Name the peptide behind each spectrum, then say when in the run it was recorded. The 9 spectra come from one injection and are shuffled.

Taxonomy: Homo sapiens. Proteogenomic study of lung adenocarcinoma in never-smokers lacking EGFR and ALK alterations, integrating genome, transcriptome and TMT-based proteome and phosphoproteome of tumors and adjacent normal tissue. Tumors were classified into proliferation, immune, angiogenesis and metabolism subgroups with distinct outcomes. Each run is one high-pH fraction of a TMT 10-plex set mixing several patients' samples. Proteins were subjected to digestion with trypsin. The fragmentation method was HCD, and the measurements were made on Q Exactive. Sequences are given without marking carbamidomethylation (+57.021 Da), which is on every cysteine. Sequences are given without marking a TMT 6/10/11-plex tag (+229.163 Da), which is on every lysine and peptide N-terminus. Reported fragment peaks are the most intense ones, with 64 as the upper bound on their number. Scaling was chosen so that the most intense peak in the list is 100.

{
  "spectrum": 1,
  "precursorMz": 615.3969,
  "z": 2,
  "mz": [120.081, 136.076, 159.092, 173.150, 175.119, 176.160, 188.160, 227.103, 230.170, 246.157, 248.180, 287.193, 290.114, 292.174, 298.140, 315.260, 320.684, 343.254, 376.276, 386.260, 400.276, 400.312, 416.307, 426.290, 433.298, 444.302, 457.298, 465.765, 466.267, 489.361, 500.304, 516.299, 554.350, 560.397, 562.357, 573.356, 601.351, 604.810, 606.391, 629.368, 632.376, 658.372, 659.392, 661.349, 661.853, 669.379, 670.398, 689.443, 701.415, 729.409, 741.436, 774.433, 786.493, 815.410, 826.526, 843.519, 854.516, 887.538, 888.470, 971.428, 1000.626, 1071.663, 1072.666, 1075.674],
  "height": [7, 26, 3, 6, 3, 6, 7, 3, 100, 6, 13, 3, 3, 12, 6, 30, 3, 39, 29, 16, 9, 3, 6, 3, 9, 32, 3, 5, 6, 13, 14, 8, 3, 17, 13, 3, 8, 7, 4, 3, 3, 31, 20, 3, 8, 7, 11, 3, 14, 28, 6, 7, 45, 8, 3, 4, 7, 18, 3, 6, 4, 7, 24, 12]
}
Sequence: LTPEALK
Conf.: very high, 99%
Fragment ions:
mz,ion
376.276,y1
489.361,y2
560.397,y3
689.443,y4
786.493,y5
887.538,y6
343.254,b1
444.302,b2
670.398,b4
741.436,b5
854.516,b6
426.290,b2-H2O
315.260,a1
416.307,a2
826.526,a6
606.391,p-H2O 2+
298.140,PEA internal
230.170,intact tag
Retention time: 135.1 min

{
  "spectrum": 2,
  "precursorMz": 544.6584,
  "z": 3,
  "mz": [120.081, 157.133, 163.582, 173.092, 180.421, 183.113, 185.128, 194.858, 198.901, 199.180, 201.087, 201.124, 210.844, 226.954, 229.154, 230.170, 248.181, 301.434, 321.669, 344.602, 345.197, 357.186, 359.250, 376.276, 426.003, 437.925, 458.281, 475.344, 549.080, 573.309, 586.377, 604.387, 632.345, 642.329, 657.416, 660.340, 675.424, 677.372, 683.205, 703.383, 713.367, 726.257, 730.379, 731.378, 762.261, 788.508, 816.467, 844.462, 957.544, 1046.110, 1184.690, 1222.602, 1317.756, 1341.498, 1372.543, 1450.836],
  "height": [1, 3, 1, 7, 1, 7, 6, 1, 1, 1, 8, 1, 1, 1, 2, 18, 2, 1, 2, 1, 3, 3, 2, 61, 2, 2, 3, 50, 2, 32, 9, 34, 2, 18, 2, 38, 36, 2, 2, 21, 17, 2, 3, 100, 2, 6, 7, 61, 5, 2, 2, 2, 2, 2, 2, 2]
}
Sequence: DLDSALLAEVK
Conf.: very high, 99%
Fragment ions:
mz,ion
376.276,y1
475.344,y2
604.387,y3
675.424,y4
788.508,y5
345.197,b1
458.281,b2
573.309,b3
660.340,b4
731.378,b5
844.462,b6
957.544,b7
359.250,y1-NH3
586.377,y3-H2O
657.416,y4-H2O
642.329,b4-H2O
713.367,b5-H2O
632.345,a4
703.383,a5
816.467,a6
157.133,AL-CO internal
173.092,AE-CO internal
185.128,AL internal
201.087,AE internal
230.170,intact tag
Retention time: 163.4 min

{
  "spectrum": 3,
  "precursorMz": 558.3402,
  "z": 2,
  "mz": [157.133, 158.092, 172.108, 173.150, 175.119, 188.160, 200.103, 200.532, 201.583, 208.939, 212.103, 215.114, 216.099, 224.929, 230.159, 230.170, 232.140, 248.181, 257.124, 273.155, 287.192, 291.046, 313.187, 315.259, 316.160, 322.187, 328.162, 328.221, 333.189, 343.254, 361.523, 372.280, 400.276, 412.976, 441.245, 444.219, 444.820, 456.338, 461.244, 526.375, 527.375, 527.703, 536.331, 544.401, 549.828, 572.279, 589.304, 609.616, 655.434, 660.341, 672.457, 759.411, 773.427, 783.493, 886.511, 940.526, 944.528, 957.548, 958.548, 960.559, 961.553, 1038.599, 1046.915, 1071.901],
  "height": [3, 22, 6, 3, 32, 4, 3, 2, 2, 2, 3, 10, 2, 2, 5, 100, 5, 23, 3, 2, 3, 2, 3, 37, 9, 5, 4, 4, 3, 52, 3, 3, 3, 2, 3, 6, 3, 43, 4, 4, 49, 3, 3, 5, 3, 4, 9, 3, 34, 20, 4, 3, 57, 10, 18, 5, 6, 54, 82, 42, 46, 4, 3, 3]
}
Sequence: ILAQQTGR
Conf.: very high, 99%
Fragment ions:
mz,ion
175.119,y1
232.140,y2
333.189,y3
461.244,y4
589.304,y5
660.341,y6
773.427,y7
343.254,b1
456.338,b2
527.375,b3
655.434,b4
783.493,b5
158.092,y1-NH3
215.114,y2-NH3
316.160,y3-NH3
444.219,y4-NH3
572.279,y5-NH3
315.259,a1
549.828,p-NH3 2+
172.108,AQ-CO internal
200.103,AQ internal
257.124,QQ internal
313.187,LAQ internal
328.162,AQQ internal
441.245,LAQQ internal
230.170,intact tag
Retention time: 102.7 min

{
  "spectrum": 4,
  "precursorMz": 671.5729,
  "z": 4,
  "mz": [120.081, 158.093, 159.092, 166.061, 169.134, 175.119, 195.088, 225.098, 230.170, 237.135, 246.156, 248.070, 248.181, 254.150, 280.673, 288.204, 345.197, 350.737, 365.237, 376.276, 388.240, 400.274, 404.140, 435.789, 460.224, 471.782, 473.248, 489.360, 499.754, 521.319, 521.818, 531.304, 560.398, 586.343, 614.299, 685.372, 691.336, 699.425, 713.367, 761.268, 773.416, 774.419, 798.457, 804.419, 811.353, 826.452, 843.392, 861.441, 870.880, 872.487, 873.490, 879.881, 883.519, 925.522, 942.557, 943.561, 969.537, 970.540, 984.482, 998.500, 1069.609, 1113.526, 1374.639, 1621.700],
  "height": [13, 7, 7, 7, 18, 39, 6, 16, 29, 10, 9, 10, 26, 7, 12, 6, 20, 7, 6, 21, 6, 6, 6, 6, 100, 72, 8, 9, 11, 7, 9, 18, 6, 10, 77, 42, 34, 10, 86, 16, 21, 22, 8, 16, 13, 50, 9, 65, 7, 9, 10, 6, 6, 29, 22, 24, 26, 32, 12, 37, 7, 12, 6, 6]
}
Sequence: DDPGVLVHSCNFDHGLCGWIR
Conf.: very high, 99%
Fragment ions:
mz,ion
175.119,y1
288.204,y2
531.304,y4
691.336,y5
804.419,y6
861.441,y7
998.500,y8
499.754,y8 2+
1113.526,y9
1374.639,y11
1621.700,y13
811.353,y13 2+
879.881,y14 2+
345.197,b1
460.224,b2
614.299,b4
713.367,b5
826.452,b6
925.522,b7
843.392,b13 2+
158.093,y1-NH3
870.880,y14-H2O 2+
685.372,a5
798.457,a6
195.088,HG internal
225.098,HS internal
237.135,VH internal
248.070,SC internal
254.150,PGV internal
404.140,CGW internal
120.081,immonium F
159.092,immonium W
230.170,intact tag
Retention time: 151.7 min

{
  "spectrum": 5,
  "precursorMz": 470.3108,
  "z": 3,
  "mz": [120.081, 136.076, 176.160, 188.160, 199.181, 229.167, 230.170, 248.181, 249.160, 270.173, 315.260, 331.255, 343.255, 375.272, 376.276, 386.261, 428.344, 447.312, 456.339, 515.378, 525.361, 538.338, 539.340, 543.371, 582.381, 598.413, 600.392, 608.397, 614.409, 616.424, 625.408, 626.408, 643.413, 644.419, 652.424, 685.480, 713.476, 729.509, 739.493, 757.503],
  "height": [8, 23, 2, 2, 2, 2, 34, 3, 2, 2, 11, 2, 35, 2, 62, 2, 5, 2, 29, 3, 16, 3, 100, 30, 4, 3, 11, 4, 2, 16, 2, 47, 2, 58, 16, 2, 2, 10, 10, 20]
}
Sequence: LISTLIYK
Conf.: very high, 99%
Fragment ions:
mz,ion
376.276,y1
539.340,y2
270.173,y2 2+
652.424,y3
343.255,b1
456.339,b2
543.371,b3
644.419,b4
757.503,b5
525.361,b3-H2O
626.408,b4-H2O
739.493,b5-H2O
315.260,a1
428.344,a2
515.378,a3
616.424,a4
729.509,a5
136.076,immonium Y
230.170,intact tag
Retention time: 164.5 min

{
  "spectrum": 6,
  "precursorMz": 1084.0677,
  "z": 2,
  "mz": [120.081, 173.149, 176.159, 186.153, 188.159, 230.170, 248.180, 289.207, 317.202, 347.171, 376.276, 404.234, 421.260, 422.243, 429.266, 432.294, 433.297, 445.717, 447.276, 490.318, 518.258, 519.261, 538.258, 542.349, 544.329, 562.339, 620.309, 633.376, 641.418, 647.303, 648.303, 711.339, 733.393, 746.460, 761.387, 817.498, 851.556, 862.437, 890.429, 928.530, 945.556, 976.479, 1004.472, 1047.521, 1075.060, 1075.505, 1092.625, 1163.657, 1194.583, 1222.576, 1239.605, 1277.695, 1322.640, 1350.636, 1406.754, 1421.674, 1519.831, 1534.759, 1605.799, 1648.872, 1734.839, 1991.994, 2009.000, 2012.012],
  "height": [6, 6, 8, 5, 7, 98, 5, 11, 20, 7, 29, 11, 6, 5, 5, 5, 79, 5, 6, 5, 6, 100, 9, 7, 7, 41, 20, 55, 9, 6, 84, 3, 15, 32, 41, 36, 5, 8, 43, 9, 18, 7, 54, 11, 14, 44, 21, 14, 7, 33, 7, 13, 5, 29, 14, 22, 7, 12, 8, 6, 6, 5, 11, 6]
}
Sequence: SSDEIENAFQALAEGK
Conf.: very high, 99%
Fragment ions:
mz,ion
376.276,y1
433.297,y2
562.339,y3
633.376,y4
746.460,y5
817.498,y6
945.556,y7
1092.625,y8
1163.657,y9
1277.695,y10
1406.754,y11
1519.831,y12
1648.872,y13
317.202,b1
404.234,b2
519.261,b3
648.303,b4
761.387,b5
890.429,b6
1004.472,b7
1075.505,b8
1222.576,b9
1350.636,b10
1421.674,b11
1534.759,b12
1605.799,b13
1734.839,b14
544.329,y3-H2O
928.530,y7-NH3
289.207,a1
620.309,a4
733.393,a5
862.437,a6
976.479,a7
1047.521,a8
1194.583,a9
1322.640,a10
1075.060,p-H2O 2+
347.171,AFQ internal
120.081,immonium F
230.170,intact tag
Retention time: 172.1 min

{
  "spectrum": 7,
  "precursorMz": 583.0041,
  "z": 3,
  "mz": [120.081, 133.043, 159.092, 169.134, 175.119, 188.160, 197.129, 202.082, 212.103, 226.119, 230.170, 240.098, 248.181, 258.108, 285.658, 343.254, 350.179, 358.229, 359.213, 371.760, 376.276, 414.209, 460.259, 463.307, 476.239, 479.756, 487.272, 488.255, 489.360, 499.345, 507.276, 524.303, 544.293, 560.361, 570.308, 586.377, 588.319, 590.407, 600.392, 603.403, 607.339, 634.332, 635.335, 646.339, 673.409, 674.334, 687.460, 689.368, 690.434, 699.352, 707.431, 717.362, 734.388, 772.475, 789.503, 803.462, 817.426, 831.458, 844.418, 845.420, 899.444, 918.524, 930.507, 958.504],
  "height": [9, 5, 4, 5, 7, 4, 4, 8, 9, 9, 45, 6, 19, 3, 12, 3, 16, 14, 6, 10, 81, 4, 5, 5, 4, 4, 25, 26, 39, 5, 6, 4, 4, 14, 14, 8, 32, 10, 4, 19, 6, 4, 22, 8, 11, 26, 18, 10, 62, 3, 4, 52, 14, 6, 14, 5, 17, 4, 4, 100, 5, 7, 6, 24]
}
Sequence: QETEQLVSNLK
Conf.: very high, 99%
Fragment ions:
mz,ion
376.276,y1
489.360,y2
603.403,y3
690.434,y4
789.503,y5
358.229,b1
487.272,b2
588.319,b3
717.362,b4
845.420,b5
958.504,b6
586.377,y3-NH3
673.409,y4-NH3
772.475,y5-NH3
570.308,b3-H2O
699.352,b4-H2O
689.368,a4
817.426,a5
930.507,a6
202.082,SN internal
240.098,EQ-H2O internal
258.108,EQ internal
230.170,intact tag
Retention time: 140.1 min

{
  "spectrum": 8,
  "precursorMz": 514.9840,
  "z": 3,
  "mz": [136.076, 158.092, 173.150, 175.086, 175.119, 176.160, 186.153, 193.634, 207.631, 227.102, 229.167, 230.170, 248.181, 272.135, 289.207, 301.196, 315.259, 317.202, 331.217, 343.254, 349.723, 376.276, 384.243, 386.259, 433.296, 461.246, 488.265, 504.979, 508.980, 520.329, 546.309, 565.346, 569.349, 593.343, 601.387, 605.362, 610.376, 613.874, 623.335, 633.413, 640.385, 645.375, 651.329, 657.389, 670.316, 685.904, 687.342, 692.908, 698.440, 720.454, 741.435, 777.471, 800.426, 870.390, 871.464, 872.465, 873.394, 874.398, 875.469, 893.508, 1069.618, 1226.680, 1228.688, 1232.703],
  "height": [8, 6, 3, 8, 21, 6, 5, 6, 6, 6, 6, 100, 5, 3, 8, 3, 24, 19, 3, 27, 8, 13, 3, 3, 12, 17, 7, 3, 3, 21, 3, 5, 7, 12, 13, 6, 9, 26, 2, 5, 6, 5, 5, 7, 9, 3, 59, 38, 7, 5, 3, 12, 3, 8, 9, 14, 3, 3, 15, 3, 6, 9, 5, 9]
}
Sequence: SPPVRGSLSGK
Conf.: very high, 99%
Fragment ions:
mz,ion
376.276,y1
433.296,y2
520.329,y3
633.413,y4
777.471,y6
565.346,y9 2+
613.874,y10 2+
317.202,b1
610.376,b4
605.362,y10-NH3 2+
893.508,b7-NH3
289.207,a1
386.259,a2
508.980,p-H2O 3+
230.170,intact tag
Probably mixed in: IPEATNR, 2+, precursor 515.30. Ions: y1 175.119, y4 461.246, b3 569.349, b4 640.385, y6 687.342, b5 741.435
Retention time: 95.6 min

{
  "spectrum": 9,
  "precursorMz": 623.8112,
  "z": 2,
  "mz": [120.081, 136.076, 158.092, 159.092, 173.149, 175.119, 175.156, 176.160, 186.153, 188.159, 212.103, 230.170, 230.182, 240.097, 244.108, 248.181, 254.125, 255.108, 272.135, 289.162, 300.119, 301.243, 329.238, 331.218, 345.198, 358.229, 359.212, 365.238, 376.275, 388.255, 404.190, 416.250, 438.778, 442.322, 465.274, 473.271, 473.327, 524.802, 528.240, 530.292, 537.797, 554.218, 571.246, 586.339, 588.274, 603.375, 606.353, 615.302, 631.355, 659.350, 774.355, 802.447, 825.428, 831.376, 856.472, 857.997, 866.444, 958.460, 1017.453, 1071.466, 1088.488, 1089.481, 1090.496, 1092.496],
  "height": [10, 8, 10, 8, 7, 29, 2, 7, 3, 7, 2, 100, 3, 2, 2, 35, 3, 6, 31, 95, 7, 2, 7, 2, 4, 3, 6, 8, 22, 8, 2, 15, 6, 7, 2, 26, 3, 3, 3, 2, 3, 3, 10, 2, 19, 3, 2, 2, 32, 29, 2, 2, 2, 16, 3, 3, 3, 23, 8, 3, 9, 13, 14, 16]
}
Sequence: WGWPSDNR
Conf.: very high, 99%
Fragment ions:
mz,ion
175.119,y1
289.162,y2
404.190,y3
588.274,y5
774.355,y6
831.376,y7
416.250,b1
473.271,b2
659.350,b3
958.460,b6
158.092,y1-NH3
272.135,y2-NH3
571.246,y5-NH3
825.428,b5-H2O
388.255,a1
631.355,a3
615.302,p-NH3 2+
244.108,GW internal
300.119,PSD internal
159.092,immonium W
230.170,intact tag
Retention time: 144.8 min